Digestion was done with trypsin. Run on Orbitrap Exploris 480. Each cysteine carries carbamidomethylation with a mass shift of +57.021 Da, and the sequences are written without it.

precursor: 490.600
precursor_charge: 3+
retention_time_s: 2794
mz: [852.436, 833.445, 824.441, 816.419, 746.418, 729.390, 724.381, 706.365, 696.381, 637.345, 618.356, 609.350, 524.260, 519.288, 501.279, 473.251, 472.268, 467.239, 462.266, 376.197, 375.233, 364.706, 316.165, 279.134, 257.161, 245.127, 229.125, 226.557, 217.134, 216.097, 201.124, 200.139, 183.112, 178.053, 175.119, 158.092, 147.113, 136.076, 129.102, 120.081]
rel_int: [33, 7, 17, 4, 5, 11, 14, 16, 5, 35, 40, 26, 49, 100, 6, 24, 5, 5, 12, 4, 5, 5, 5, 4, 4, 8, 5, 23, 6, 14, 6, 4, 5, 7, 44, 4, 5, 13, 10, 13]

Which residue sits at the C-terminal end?
R, that is, arginine.

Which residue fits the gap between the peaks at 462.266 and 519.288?
The step is 57.022; glycine (G) has residue mass 57.021 and matches it.

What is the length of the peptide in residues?
Peptide length = 13 residues.

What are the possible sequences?
1. RYFGISQVGSTVR, probability 0.99

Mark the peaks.
120.081  imm F
136.076  imm Y
158.092  y1-NH3
175.119  y1
183.112  internal-IS-H2O
201.124  internal-IS
216.097  internal-SQ
257.161  y2-NH3
364.706  y7-H2O^2
375.233  y3
462.266  y4
467.239  b3
501.279  y5-H2O
519.288  y5
524.260  b4
609.350  a5
618.356  y6
637.345  b5
696.381  a6
706.365  b6-H2O
724.381  b6
729.390  y7-NH3
746.418  y7
816.419  y8-NH3
824.441  a7
833.445  y8
852.436  b7